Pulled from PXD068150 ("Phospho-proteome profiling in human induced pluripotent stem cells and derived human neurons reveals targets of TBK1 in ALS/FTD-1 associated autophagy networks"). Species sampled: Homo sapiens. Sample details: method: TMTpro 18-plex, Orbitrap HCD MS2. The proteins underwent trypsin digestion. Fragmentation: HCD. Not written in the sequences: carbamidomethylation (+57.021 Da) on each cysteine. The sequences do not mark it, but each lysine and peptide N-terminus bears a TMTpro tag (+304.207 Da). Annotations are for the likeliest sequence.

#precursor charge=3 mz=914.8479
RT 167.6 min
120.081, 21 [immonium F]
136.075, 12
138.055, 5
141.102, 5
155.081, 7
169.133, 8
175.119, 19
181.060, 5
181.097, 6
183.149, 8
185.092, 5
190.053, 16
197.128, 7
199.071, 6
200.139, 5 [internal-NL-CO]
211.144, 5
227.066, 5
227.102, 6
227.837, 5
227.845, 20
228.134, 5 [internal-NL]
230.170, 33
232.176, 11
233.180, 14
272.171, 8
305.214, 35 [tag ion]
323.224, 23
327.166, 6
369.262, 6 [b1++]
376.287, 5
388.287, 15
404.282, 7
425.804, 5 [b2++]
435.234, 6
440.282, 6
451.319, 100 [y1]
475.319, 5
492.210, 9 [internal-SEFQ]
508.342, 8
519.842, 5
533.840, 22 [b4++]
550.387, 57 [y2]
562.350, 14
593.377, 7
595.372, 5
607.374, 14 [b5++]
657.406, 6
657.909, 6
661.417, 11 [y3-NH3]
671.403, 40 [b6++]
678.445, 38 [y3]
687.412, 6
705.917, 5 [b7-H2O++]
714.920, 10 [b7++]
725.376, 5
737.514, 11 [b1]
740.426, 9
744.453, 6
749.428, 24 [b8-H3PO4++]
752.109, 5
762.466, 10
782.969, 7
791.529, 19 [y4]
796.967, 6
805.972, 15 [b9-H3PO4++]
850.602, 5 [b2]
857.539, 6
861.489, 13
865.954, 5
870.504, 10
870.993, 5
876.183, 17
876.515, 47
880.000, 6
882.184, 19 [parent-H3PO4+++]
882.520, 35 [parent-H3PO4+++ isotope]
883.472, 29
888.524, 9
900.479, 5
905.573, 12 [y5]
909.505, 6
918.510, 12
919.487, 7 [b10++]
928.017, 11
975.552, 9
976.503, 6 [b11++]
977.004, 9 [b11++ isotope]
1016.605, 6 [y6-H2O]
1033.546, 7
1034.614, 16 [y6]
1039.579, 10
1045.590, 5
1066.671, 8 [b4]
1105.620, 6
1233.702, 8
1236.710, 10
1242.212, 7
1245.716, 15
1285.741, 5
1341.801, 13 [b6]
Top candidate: KISEFQSS[Phospho]IENLQVK
Estimated probability: 70%
Competing matches: KISEFQS[Phospho]SIENLQVK (25%)
The site of the modification is ambiguous.
Measured neutral mass: 2741.522 Da